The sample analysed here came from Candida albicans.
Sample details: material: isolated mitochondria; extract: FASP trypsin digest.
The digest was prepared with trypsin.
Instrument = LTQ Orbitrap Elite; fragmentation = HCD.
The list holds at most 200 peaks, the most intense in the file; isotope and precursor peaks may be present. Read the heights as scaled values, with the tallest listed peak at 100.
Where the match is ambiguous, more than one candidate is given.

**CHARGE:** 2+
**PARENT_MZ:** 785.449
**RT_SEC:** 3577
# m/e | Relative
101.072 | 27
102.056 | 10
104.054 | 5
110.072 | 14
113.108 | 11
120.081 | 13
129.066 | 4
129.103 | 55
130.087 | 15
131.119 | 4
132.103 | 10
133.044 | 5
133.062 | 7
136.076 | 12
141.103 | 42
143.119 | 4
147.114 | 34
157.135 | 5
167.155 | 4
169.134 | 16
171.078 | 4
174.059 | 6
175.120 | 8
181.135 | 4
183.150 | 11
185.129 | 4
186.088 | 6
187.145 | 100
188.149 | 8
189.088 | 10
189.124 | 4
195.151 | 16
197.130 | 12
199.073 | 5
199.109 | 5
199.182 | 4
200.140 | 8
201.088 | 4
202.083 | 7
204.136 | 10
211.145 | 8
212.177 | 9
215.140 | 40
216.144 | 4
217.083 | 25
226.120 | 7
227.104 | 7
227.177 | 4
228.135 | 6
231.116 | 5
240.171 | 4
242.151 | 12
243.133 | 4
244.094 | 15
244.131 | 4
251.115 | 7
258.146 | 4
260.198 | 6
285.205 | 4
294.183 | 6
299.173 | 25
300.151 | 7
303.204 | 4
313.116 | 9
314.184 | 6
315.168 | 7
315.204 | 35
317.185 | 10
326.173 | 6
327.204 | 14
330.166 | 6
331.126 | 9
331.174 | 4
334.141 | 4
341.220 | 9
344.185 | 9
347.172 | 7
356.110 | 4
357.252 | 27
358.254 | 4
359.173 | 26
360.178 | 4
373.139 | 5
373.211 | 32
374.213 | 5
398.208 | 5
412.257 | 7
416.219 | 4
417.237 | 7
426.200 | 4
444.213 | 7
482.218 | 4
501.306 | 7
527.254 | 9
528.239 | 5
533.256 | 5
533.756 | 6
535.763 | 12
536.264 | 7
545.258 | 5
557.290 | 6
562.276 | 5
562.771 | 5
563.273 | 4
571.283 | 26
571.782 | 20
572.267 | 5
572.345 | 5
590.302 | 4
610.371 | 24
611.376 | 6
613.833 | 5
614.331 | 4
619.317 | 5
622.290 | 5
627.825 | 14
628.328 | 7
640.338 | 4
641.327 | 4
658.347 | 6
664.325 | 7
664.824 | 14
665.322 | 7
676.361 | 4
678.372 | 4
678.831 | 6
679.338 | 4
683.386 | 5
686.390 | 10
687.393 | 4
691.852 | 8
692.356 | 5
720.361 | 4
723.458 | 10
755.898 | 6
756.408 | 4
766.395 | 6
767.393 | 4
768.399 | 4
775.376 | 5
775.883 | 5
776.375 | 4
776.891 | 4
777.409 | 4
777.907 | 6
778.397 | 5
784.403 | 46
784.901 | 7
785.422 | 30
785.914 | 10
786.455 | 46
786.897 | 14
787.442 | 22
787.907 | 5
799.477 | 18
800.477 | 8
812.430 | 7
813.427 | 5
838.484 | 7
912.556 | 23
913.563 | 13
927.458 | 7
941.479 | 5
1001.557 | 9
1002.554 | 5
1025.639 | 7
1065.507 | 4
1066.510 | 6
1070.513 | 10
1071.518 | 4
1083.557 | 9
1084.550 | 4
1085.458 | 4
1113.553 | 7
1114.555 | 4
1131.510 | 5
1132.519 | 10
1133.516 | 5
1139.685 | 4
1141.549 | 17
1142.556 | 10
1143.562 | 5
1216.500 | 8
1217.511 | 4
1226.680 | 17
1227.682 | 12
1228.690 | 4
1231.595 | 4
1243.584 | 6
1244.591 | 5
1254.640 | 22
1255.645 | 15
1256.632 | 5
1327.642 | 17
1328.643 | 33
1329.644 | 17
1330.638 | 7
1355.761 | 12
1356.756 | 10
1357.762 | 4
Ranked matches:
- TIESNIIINAKPEK	near certain
Matched intensity: 28%
Bond coverage: 11 of 13
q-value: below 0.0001
Organism: Candida albicans
Matched peaks:
| m/z | ion |
|---|---|
| 102.056 | immonium E |
| 129.103 | y1-H2O |
| 130.087 | y1-NH3 |
| 147.114 | y1 |
| 187.145 | a2 |
| 188.149 | a2 M+1 |
| 197.130 | b2-H2O |
| 215.140 | b2 |
| 216.144 | b2 M+1 |
| 258.146 | y2-H2O |
| 299.173 | int(INA) |
| 313.116 | int(ESN-H2O) |
| 314.184 | int(NAK) |
| 315.168 | int(SNI) |
| 326.173 | b3-H2O |
| 330.166 | int(IES) |
| 331.126 | int(ESN) |
| 341.220 | int(NII) |
| 344.185 | b3 |
| 373.211 | y3 |
| 374.213 | y3 M+1 |
| 412.257 | int(IINA) |
| 444.213 | int(IESN) |
| 501.306 | y4 |
| 527.254 | b5-H2O |
| 545.258 | b5 |
| 572.345 | y5 |
| 640.338 | b6-H2O |
| 658.347 | b6 |
| 686.390 | y6 |
| 687.393 | y6 M+1 |
| 799.477 | y7 |
| 800.477 | y7 M+1 |
| 912.556 | y8 |
| 913.563 | y8 M+1 |
| 1025.639 | y9 |
| 1139.685 | y10 |
| 1355.761 | y12 |
| 1356.756 | y12 M+1 |
| 1357.762 | y12 M+2 |
Likely interfering peptide: KRPTAEEEEALQGL/2 at m/z 785.91, with y1 132.103, y2 189.124, b2 285.205, y3 317.185, b6 683.386, b7 812.430, b8 941.479, b9 1070.513, b10 1141.549, b11 1254.640